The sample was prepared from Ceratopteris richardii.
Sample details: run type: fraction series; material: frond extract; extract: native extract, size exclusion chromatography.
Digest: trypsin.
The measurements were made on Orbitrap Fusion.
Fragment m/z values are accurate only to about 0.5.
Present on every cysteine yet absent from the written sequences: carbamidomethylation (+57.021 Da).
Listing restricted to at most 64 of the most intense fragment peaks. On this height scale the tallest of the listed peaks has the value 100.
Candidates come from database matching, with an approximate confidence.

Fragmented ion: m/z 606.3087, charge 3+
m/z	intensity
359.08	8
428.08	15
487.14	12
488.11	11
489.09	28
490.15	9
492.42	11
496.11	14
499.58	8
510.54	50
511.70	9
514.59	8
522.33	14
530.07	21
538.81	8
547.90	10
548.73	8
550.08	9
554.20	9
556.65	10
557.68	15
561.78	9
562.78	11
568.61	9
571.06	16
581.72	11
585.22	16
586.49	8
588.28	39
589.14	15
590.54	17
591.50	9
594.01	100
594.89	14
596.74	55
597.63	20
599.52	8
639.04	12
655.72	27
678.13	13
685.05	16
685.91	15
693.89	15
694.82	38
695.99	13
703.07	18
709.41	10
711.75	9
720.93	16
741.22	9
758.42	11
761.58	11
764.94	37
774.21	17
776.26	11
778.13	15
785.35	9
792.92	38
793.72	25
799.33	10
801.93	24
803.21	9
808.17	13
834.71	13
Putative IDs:
#1 TLSDLPVDMAATLQEGR - strong, 90%
PTMs: none
Precursor error: +0.3 ppm
Share of listed intensity explained: 18%
Cleavages seen: 6 of 16
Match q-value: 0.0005
Observed mass: 1815.904 Da
Residues whose order the peaks leave open: T1-L2, D4-L5, P6-A10, T12-L13, Q14-R17
Fragment annotation: 489.09: y4, 490.15: y4 iso1, 522.33: b10++, 530.07: b5, 557.68: b11++, 703.07: y6, 758.42: y14++, 774.21: y7, 792.92: y15-H2O++ or b15++, 801.93: y15++